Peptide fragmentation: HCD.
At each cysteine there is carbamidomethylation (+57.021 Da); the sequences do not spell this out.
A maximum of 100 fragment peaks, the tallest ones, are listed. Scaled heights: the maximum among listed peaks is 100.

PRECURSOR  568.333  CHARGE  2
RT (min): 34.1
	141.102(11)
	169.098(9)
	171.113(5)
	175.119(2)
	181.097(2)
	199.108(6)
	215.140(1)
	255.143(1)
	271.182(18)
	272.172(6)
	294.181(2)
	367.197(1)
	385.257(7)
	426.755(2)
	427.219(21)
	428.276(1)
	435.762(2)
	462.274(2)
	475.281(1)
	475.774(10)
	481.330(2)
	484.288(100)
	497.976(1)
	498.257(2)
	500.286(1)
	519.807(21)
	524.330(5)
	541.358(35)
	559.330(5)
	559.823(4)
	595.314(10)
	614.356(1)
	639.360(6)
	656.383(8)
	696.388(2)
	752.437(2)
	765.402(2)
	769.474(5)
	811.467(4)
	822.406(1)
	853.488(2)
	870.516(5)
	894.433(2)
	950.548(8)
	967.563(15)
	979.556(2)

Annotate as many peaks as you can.
141.102 = a2 | 169.098 = b2 | 171.113 = internal PT-CO | 175.119 = y1 | 181.097 = internal PT-H2O | 199.108 = internal PT | 215.140 = internal TI | 255.143 = y2-NH3 | 272.172 = y2 | 367.197 = b4 | 426.755 = y7-H2O²⁺ | 427.219 = internal PTID | 428.276 = y3 | 435.762 = y7²⁺ | 462.274 = b5-H2O | 475.281 = y8-H2O²⁺ | 475.774 = y8-NH3²⁺ | 484.288 = y8²⁺ | 519.807 = y9²⁺ | 524.330 = y4-NH3 | 541.358 = y4 | 559.330 = precursor-H2O²⁺ | 559.823 = precursor-NH3²⁺ | 595.314 = b6 | 639.360 = y5-NH3 | 656.383 = y5 | 752.437 = y6-NH3 | 769.474 = y6 | 853.488 = y7-NH3 | 870.516 = y7 | 950.548 = y8-NH3 | 967.563 = y8

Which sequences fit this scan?
PAPTIDIRPR (0.99)